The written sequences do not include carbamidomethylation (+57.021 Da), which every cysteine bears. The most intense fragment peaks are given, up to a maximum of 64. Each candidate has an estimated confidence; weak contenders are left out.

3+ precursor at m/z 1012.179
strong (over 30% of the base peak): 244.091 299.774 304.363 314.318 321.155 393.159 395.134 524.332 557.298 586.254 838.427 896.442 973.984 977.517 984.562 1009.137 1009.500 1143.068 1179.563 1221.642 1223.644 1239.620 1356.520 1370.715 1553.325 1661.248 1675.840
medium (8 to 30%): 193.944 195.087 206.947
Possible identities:
1) LSLNEPYTVAGVDPEDLMLTACLAASRK [tentative]
Annotated peaks:
586.25	internal-PEDLM
838.43	y15++
973.98	y18++
977.52	y9
1009.50	y19++
1221.64	y11
1239.62	y23++
1675.84	y15

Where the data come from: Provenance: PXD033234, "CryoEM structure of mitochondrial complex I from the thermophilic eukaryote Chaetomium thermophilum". The sample is from Thermochaetoides thermophila. Recorded for this sample: material: purified mitochondrial complex I. The peptides result from digestion with trypsin. Precursors were fragmented using HCD; instrument: Orbitrap Fusion Lumos.